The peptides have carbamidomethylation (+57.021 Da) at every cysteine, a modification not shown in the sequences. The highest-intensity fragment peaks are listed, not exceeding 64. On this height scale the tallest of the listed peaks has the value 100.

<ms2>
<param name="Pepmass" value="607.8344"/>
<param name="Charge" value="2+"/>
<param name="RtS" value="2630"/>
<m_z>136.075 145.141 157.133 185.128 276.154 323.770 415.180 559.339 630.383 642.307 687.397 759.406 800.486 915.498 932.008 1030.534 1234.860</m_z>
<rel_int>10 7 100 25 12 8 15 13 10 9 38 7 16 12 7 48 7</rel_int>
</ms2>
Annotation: {"y2 +EK": 276.154, "y5 +GLI": 559.339, "y6 +A": 630.383, "y7 +G": 687.397, "y8 +L": 800.486, "y9 +D": 915.498, "y10 +D": 1030.534, "b2 +AI": 185.128, "b4 +DD": 415.180, "a2": 157.133}
Assignment: AIDDLGAGLIEK
Estimated confidence: 99%
Lower-ranked matches: none in contention
Modified residues: none
Molecular formula: C53H91N13O19
Calculated mass: 1213.6554 Da
Error: -1.0 ppm
Protein match: Lysine-specific histone demethylase 1B homolog (amx-1, Q21988)
Species: Caenorhabditis elegans
Measured neutral mass: 1213.654 Da
Residues whose order the peaks leave open: A1-I2, G8-I10, E11-K12

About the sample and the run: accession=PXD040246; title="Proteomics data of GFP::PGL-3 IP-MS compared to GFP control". The sample material stems from Caenorhabditis elegans. The protease here was trypsin. Mass spectrometer: Orbitrap Exploris 480. Fragmentation method: HCD.